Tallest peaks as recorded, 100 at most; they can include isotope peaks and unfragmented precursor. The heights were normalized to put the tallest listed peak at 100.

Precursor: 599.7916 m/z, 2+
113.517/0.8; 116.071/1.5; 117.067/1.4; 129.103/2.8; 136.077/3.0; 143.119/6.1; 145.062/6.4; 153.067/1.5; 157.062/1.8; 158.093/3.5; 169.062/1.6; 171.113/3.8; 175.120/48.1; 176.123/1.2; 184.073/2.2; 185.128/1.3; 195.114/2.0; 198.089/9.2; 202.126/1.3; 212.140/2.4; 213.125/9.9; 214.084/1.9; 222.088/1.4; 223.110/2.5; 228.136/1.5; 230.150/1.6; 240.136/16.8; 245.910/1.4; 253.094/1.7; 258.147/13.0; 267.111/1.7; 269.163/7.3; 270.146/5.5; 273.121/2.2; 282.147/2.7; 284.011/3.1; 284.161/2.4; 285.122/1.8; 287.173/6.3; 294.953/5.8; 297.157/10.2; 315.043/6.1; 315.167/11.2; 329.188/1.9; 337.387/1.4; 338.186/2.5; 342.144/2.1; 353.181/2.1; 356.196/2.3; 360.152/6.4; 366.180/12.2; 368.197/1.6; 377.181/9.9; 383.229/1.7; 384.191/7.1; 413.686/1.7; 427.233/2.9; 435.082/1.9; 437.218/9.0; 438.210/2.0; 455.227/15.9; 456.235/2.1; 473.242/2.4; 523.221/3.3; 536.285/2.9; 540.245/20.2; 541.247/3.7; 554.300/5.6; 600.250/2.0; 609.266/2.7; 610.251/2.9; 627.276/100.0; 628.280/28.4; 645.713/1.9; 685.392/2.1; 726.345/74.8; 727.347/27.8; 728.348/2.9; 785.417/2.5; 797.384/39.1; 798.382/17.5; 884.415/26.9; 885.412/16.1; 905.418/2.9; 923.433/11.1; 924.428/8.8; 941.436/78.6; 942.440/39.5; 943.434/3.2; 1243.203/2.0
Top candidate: SGLGSAVSYSDR 99%
Modifications: none; Theoretical neutral mass: 1197.5626 Da; Intensity explained: 82%; Protein's organism: Homo sapiens; Order not fixed by the main ion series: S1-G2, S10-D11
Fragment assignments:
mz,ion
627.276,y5
941.436,y9
726.345,y6
175.120,y1
942.440,y9 13C
797.384,y7
628.280,y5 13C
727.347,y6 13C
884.415,y8
540.245,y4
798.382,y7 13C
240.136,b3-H2O
885.412,y8 13C
455.227,b6-H2O
258.147,b3
315.167,b4
923.433,y9-H2O
297.157,b4-H2O
377.181,y3
924.428,y9-H2O 13C
384.191,b5-H2O
145.062,b2
360.152,y3-NH3
287.173,a4
143.119,internal GL-CO
554.300,b7-H2O
171.113,internal GL
541.247,y4 13C
158.093,y1-NH3
523.221,y4-NH3
136.077,Imm-Y
728.348,y6 13C2
610.251,y5-NH3
609.266,y5-H2O
473.242,b6
273.121,y2-NH3
456.235,b6-H2O 13C
230.150,a3
228.136,internal GLG
117.067,a2
176.123,y1 13C

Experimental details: The sample comes from Homo sapiens. Acquired with HCD fragmentation.